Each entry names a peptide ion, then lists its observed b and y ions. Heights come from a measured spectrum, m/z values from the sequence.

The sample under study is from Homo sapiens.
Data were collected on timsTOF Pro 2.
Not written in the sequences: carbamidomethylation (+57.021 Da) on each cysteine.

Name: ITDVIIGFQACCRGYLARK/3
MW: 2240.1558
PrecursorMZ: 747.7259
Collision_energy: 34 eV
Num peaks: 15
330.166 25 b3
429.234 100 b4
487.335 22 y4
542.318 54 b5
627.813 25 y10^2
655.403 22 b6
691.843 30 y11^2
712.424 31 b7
765.377 27 y12^2
793.888 97 y13^2
850.430 68 y14^2
906.972 52 y15^2
956.506 30 y16^2
1014.019 65 y17^2
1064.543 37 y18^2

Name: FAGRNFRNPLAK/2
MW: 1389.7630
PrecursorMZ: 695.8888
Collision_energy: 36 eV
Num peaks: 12
218.150 100 y2
428.287 64 y4
432.235 37 b4
542.330 68 y5
546.278 42 b5
693.347 35 b6
698.431 36 y6
845.499 39 y7
849.448 59 b7
959.542 36 y8
963.491 51 b8
1172.665 41 y10

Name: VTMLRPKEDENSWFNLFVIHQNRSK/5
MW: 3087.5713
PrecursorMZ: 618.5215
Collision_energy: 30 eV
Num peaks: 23
385.207 50 y6^2
441.749 23 y7^2
491.283 93 y8^2
504.289 13 y4
564.817 47 y9^2
601.349 50 b5
621.359 88 y10^2
632.347 27 y5
657.330 39 b11^2
678.381 100 y11^2
698.402 18 b6
700.846 54 b12^2
751.915 65 y12^2
769.406 39 y6
793.885 15 b13^2
826.497 28 b7
844.955 37 y13^2
867.419 42 b14^2
882.490 44 y7
888.471 45 y14^2
924.441 57 b15^2
955.539 50 b8
981.559 31 y8

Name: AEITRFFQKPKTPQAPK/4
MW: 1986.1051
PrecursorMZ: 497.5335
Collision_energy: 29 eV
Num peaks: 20
244.166 53 y2
315.203 50 y3
415.219 100 b4
433.758 87 y8^2
497.261 77 b8^2
540.314 69 y5
561.309 74 b9^2
571.320 53 b5
635.369 99 y11^2
641.362 51 y6
708.904 63 y12^2
718.388 87 b6
724.406 65 b12^2
769.457 61 y7
772.933 75 b13^2
836.962 40 b14^2
837.478 42 y14^2
866.509 91 y8
993.515 39 b8
994.604 17 y9